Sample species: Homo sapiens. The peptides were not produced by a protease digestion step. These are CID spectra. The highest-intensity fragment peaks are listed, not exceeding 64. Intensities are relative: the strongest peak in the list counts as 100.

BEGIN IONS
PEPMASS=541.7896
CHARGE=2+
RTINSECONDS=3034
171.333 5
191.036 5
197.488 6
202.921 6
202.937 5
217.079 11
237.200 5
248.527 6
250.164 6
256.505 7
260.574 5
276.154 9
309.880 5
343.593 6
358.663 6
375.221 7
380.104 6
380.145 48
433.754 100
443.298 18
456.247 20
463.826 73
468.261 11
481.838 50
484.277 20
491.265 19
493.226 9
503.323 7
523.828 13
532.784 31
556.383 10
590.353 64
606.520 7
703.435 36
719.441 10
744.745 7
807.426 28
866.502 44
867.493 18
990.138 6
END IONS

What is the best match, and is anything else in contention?
TDYISKVKE (confidence 99%)

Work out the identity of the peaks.
433.75: y7^2+; 590.35: y5; 380.15: b3; 866.50: y7; 703.44: y6; 532.78: p-H2O^2+; 807.43: b7; 491.27: y8^2+; 443.30: SKVK internal; 217.08: b2; 468.26: b8^2+; 276.15: y2; 493.23: b4; 503.32: y4; 375.22: y3